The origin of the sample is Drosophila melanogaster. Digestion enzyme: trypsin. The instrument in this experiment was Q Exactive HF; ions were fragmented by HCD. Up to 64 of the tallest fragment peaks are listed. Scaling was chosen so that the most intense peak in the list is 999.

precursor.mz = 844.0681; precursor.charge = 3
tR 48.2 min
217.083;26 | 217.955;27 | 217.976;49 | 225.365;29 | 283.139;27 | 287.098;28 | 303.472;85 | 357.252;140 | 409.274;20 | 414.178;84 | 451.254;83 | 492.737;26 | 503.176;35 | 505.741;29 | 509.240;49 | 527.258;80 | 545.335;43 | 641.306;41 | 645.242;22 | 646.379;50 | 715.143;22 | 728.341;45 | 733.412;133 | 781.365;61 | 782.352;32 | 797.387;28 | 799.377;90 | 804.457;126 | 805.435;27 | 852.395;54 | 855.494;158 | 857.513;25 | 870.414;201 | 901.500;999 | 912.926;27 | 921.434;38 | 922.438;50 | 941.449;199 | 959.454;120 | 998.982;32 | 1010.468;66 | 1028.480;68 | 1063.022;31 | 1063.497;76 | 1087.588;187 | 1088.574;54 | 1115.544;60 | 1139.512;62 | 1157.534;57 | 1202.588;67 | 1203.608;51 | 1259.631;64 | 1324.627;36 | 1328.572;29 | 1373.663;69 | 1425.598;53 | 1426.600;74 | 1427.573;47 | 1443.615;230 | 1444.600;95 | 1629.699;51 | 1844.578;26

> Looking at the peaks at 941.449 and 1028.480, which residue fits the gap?
The spacing of 87.031 matches serine (S), whose residue mass is 87.032.

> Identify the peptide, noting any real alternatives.
  EFHLNSAAASENGDWPASTSTPIK [99%]

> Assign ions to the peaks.
217.083: SE internal
287.098: NGD internal
357.252: y3
414.178: b3
451.254: y9++
505.741: b10-H2O++
527.258: b4
545.335: y5
641.306: b5
646.379: y6
728.341: b6
733.412: y7
781.365: b7-H2O
782.352: b7-NH3
799.377: b7
804.457: y8
852.395: b8-H2O
870.414: b8
901.500: y9
941.449: b9
1010.468: b10-H2O
1028.480: b10
1087.588: y10
1139.512: b11-H2O
1157.534: b11
1259.631: y12
1328.572: b13
1373.663: y13
1425.598: b14-H2O
1426.600: b14-NH3
1443.615: b14
1629.699: b15

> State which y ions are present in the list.
y3, y5, y6, y7, y8, y9, y10, y12 and y13.

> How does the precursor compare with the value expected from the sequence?
The calculated m/z equals 844.0663; accordingly, the error equals +2.1 ppm.

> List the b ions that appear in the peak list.
b3, b4, b5, b6, b7, b8, b9, b10, b11, b13, b14 and b15.